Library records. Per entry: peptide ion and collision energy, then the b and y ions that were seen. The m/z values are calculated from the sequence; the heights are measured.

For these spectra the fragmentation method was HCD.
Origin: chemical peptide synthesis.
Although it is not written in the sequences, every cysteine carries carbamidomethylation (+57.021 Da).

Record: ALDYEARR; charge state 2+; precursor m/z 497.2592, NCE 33
175.12 34 y1
185.13 19 b2
266.15 2 y4 2+
300.16 15 b3
347.69 100 y5 2+
402.26 10 y3
405.20 17 y6 2+
461.74 16 y7 2+
531.30 7 y4
694.36 7 y5
809.39 14 y6
819.40 9 b7

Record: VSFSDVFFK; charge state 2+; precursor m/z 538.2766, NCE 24
147.11 5 y1
187.11 50 b2
294.18 11 y2
334.18 2 b3
421.21 3 b4
441.25 9 y3
445.23 26 y7 2+
488.74 7 y8 2+
536.24 3 b5
540.32 6 y4
635.30 2 b6
655.34 12 y5
742.38 43 y6
782.37 2 b7
889.45 100 y7
976.48 75 y8

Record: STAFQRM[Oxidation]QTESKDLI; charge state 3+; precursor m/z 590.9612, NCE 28
132.10 8 y1
189.09 31 b2
245.19 2 y2
260.12 8 b3
407.19 3 b4
483.73 1 b8 2+
488.31 2 y4
534.25 2 b9 2+
535.25 2 b5
575.34 9 y5
618.82 18 y10 2+
682.85 39 y11 2+
704.38 6 y6
756.38 64 y12 2+
763.85 7 b13 2+
791.90 100 y13 2+
805.43 7 y7
820.39 8 b14 2+
838.39 1 b7
842.42 3 y14 2+
933.49 2 y8
966.45 1 b8

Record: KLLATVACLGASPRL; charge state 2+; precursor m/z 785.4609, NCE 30
242.19 18 b2
355.27 22 b3
385.26 18 y3
426.31 28 b4
472.29 18 y4
527.36 14 b5
543.32 9 y5
600.35 41 y6
626.42 26 b6
664.87 2 y13 2+
697.46 10 b7
713.43 17 y7
719.91 7 b14 2+
721.41 2 y14 2+
857.49 7 b8
873.46 45 y8
944.50 100 y9
970.58 7 b9
1027.60 2 b10
1043.57 49 y10
1098.63 4 b11
1144.61 73 y11
1185.67 4 b12
1215.65 70 y12
1328.74 48 y13
1441.82 13 y14

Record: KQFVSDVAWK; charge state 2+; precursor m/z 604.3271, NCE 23
147.11 19 y1
257.16 12 b2
333.19 23 y2
402.72 4 y7 2+
404.23 19 y3
438.23 2 b8 2+
476.25 2 y8 2+
503.30 42 y4
531.27 26 b9 2+
540.28 22 y9 2+
590.33 3 b5
618.32 6 y5
705.36 56 y6
804.43 33 y7
875.46 32 b8
951.49 100 y8
1061.54 24 b9
1079.55 81 y9

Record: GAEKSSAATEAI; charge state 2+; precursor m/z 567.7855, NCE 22
129.07 3 b2
132.10 22 y1
203.14 56 y2
258.11 2 b3
332.18 9 y3
351.67 1 b8 2+
386.20 3 b4
402.20 12 b9 2+
433.23 10 y4
466.72 94 b10 2+
473.24 2 b5
502.24 100 b11 2+
503.76 2 y10 2+
504.27 5 y5
560.27 3 b6
575.30 2 y6
631.30 8 b7
702.34 24 b8
803.39 18 b9
877.46 1 y9
932.43 58 b10
1003.47 33 b11
1006.51 1 y10

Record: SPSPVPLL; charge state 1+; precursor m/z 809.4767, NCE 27
185.09 9 b2
245.19 3 y2
272.12 9 b3
342.24 90 y3
369.18 15 b4
441.31 2 y4
468.25 100 b5
538.36 27 y5
565.30 3 b6
625.39 7 y6
678.38 17 b7
722.44 2 y7

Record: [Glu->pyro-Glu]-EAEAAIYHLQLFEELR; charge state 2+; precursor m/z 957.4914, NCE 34
175.12 11 y1
183.08 4 b2
288.20 21 y2
312.12 33 b3
383.16 100 b4
417.25 9 y3
454.19 92 b5
546.29 7 y4
567.28 23 b6
592.82 23 y9 2+
674.36 10 y10 2+
693.36 15 y5
730.34 4 b7
730.90 6 y11 2+
766.42 5 y12 2+
801.94 4 y13 2+
806.44 16 y6
867.40 13 b8
934.50 37 y7
980.48 6 b9
1047.58 50 y8
1108.54 7 b10
1184.64 47 y9
1221.63 4 b11
1347.71 50 y10
1368.69 1 b12
1460.79 12 y11
1497.74 2 b13
1531.83 4 y12
1626.78 2 b14

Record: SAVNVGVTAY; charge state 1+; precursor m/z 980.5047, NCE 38
159.08 50 b2
182.08 15 y1
253.12 10 y2
258.14 100 b3
372.19 67 b4
471.26 32 b5
528.28 14 b6
609.32 2 y6
627.35 3 b7

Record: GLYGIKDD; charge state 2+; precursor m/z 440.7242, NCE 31
134.04 5 y1
171.11 26 b2
249.07 4 y2
334.18 8 b3
355.67 12 y6 2+
377.17 100 y3
391.20 5 b4
490.25 19 y4
547.27 82 y5
710.34 58 y6

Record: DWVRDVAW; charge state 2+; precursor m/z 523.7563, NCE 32
205.10 78 y1
276.13 21 y2
302.11 13 b2
557.28 6 b4
646.33 18 y5
672.31 40 b5
745.40 47 y6
771.38 43 b6
842.42 100 b7

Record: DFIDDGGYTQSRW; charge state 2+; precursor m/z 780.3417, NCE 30
205.10 6 y1
263.10 98 b2
361.20 6 y2
376.19 12 b3
448.23 19 y3
491.21 3 b4
535.24 3 y9 2+
576.29 14 y4
592.75 6 y10 2+
649.29 5 y11 2+
677.34 32 y5
840.40 12 y6
897.42 26 y7
954.44 40 y8
1069.47 58 y9
1184.50 100 y10
1297.58 11 y11